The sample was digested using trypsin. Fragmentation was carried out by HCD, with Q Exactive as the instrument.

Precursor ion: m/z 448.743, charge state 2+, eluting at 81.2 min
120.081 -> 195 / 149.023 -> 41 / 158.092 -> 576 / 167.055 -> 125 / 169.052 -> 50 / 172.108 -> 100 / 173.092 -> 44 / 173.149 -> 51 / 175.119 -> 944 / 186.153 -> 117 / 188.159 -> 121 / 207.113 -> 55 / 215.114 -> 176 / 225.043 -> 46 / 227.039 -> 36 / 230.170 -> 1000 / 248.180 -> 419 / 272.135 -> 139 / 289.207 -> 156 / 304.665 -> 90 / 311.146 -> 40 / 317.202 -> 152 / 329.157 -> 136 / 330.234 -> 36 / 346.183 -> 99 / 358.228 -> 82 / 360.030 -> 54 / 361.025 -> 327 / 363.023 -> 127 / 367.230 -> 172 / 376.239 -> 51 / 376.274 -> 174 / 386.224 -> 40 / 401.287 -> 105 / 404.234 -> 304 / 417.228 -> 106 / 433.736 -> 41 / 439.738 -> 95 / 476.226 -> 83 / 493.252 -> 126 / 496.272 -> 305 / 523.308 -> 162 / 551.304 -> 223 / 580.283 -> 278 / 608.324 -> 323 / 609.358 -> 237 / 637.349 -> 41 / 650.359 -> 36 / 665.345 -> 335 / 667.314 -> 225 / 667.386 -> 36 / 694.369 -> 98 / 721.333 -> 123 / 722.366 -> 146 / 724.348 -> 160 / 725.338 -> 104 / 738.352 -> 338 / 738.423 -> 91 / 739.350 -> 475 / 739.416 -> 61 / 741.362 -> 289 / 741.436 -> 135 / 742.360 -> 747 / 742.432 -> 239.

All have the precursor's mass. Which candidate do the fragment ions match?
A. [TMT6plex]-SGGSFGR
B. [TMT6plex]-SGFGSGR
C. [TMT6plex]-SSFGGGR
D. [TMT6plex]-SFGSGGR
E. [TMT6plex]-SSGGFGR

Pick C, [TMT6plex]-SSFGGGR. For the b and y ions, the match counts are 5 for A, 5 for B, 10 for C, 6 for D and 7 for E.

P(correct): 0.99
Ion assignments:
- immonium F, 120.081
- y1-17, 158.092
- y1, 175.119
- y2-17, 215.114
- intact tag, 230.170
- y3-17, 272.135
- a1, 289.207
- b1, 317.202
- y4-17, 329.157
- y4, 346.183
- a2, 376.239
- b2-18, 386.224
- b2, 404.234
- precursor-18^2, 439.738
- y5-17, 476.226
- y5, 493.252
- a3, 523.308
- b3, 551.304
- y6, 580.283
- b4, 608.324
- a5, 637.349
- b5, 665.345
- a6, 694.369
- b6, 722.366